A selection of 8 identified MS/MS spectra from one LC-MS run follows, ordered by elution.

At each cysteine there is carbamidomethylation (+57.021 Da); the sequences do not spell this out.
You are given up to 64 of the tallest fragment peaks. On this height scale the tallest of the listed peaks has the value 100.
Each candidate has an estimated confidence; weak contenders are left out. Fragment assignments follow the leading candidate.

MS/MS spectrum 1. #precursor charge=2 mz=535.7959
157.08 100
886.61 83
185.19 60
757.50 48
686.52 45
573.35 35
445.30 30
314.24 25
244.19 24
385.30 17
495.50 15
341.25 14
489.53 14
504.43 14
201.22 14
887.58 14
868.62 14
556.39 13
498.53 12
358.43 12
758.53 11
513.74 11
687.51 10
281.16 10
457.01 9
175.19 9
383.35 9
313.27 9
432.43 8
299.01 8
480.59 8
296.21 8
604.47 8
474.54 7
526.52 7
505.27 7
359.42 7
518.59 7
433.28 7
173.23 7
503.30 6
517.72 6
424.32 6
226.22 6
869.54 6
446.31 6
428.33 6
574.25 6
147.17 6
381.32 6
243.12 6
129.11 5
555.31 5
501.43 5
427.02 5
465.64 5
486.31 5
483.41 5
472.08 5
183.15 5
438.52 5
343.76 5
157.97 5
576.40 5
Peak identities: 129.11 y1-H2O, 147.17 y1, 157.08 a2, 185.19 b2, 226.22 y2-H2O, 244.19 y2, 296.21 b3-H2O, 314.24 b3, 341.25 y3-NH3, 343.76 y6++, 358.43 y3, 385.30 b4, 428.33 y4-NH3, 445.30 y4, 446.31 y4 isotope, 555.31 y5-H2O, 556.39 y5-NH3, 573.35 y5, 574.25 y5 isotope, 686.52 y6, 687.51 y6 isotope, 757.50 y7, 758.53 y7 isotope, 868.62 y8-H2O, 886.61 y8, 887.58 y8 isotope
Match: ALEALQSNPK, 99%

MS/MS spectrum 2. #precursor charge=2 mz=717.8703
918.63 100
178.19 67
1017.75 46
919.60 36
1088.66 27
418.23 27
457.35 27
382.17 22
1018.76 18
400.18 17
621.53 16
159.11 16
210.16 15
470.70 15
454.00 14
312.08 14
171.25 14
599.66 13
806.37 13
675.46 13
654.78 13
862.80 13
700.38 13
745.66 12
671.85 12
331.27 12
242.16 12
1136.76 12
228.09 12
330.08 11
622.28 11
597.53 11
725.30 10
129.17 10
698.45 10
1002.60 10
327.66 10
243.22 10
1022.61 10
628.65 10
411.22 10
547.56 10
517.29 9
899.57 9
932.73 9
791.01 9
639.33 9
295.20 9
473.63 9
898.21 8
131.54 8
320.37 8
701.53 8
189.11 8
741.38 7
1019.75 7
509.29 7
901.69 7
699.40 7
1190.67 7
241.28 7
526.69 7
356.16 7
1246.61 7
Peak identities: 159.11 b2, 228.09 b3-H2O, 400.18 b5-H2O, 411.22 y3, 418.23 b5, 509.29 y9++, 517.29 b6, 597.53 y5, 698.45 y6, 918.63 y8, 919.60 y8 isotope, 1017.75 y9, 1018.76 y9 isotope, 1088.66 y10
Match: SASTAVGYTSVHVR, 98%

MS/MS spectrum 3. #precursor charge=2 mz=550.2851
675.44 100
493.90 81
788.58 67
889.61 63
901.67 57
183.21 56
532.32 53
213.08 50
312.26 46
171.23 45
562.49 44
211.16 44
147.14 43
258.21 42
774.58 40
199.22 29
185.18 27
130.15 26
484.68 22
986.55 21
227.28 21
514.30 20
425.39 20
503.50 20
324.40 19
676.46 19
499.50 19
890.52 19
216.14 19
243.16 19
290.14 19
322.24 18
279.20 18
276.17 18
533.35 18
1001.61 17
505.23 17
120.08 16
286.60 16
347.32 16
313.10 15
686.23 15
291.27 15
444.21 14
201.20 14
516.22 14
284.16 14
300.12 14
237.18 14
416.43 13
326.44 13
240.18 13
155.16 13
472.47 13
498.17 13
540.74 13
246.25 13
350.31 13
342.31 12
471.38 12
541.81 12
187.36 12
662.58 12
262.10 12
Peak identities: 130.15 y1-NH3, 147.14 y1, 183.21 a2, 211.16 b2, 276.17 y2, 326.44 b3, 425.39 b4, 493.90 y9++, 503.50 y4, 675.44 y6, 676.46 y6 isotope, 774.58 y7, 889.61 y8, 890.52 y8 isotope, 986.55 y9
Match: LPDVGDNIEK, 99%

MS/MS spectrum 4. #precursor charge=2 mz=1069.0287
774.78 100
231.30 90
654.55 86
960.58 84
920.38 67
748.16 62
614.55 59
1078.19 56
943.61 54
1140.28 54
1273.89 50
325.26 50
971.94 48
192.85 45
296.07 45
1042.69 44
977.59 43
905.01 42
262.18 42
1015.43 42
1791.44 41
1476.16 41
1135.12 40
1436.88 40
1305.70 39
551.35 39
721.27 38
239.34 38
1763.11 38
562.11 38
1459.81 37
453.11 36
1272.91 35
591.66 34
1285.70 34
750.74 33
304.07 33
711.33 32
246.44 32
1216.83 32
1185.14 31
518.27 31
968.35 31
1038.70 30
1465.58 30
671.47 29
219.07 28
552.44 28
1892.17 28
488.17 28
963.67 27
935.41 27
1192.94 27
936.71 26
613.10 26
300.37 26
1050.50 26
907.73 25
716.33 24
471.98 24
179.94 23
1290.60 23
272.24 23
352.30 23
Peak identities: 488.17 b5, 654.55 y12++, 716.33 y7-NH3, 968.35 y18++, 1042.69 y10, 1290.60 y12-NH3, 1305.70 b12, 1892.17 b18
Match: SNQGTNLDQHPIVSVGDEVK, 90%

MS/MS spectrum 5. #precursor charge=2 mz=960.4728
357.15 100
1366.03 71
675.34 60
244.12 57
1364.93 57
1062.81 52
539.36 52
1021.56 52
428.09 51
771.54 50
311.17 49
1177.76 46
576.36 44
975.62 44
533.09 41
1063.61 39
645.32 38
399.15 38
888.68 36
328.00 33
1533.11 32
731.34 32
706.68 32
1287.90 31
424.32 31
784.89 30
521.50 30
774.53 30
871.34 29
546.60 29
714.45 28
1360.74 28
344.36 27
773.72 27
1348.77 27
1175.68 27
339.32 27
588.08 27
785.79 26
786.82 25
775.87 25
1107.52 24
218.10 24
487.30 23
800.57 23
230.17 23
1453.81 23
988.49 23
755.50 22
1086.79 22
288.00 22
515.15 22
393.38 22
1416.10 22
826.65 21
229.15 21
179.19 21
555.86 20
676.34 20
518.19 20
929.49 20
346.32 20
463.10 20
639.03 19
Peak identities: 218.10 y2, 311.17 b3-H2O, 424.32 b4-H2O, 539.36 b5-NH3, 576.36 y6, 675.34 y7, 676.34 y7 isotope, 1107.52 y11, 1364.93 y13
Match: IQSINPCDTSEVVGTTAK, 90%

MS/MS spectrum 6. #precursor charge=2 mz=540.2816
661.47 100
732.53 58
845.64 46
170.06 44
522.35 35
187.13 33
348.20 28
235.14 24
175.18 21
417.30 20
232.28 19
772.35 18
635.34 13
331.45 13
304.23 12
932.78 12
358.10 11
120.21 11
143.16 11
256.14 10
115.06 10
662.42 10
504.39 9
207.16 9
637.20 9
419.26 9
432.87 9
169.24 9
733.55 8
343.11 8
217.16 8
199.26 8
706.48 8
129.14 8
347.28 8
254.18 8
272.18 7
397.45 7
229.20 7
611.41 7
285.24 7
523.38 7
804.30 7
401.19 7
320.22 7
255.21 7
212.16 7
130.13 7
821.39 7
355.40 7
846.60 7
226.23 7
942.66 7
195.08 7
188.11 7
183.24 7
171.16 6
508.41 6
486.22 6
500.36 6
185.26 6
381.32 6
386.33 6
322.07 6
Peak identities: 175.18 y1, 207.16 a2, 217.16 b2-H2O, 235.14 b2, 304.23 y2, 320.22 a3, 331.45 y5++, 348.20 b3, 401.19 b4-H2O, 417.30 y3, 419.26 b4, 635.34 a6, 661.47 y5, 662.42 y5 isotope, 732.53 y6, 733.55 y6 isotope, 845.64 y7, 846.60 y7 isotope
Match: M[+15.9949]SLAPFIER, 99%

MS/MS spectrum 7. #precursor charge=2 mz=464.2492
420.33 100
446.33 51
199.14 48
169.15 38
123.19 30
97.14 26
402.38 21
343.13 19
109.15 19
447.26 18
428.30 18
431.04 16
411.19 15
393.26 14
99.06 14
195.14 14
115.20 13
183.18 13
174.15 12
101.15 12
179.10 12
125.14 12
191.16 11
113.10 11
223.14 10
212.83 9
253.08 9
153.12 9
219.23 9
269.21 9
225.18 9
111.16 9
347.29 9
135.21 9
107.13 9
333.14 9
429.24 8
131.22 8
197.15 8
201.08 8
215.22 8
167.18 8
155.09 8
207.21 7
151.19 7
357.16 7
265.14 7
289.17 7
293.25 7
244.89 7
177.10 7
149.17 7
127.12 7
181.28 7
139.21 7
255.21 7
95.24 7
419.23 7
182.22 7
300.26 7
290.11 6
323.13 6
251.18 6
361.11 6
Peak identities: 151.19 b2-H2O, 169.15 b2, 333.14 y3, 393.26 b4-H2O, 411.19 b4, 420.33 y4
Match: APLEPSGTR, 85%

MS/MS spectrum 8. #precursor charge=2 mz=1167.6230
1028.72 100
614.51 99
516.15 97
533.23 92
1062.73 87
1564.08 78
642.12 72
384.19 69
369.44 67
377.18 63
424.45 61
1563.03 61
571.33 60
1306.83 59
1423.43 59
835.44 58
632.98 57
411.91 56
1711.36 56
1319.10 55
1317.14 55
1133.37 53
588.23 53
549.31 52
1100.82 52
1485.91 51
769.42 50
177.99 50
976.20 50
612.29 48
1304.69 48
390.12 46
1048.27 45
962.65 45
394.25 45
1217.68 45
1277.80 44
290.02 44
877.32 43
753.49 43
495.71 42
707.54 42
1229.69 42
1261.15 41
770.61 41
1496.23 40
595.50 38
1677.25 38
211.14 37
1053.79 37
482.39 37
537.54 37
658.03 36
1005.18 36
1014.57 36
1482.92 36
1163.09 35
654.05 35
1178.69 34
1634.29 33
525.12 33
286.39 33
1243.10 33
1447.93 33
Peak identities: 211.14 b2, 369.44 y3, 482.39 y4, 654.05 y12++, 753.49 b7-H2O, 1028.72 b10, 1062.73 y20++, 1306.83 y12, 1564.08 y15, 1677.25 y16
Match: LPEGCTLAADPELTVVSVLPPR, 90%

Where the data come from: Digestion was done with trypsin. The fragments were produced by HCD. Fragment masses are of low resolution, good to about 0.5 m/z.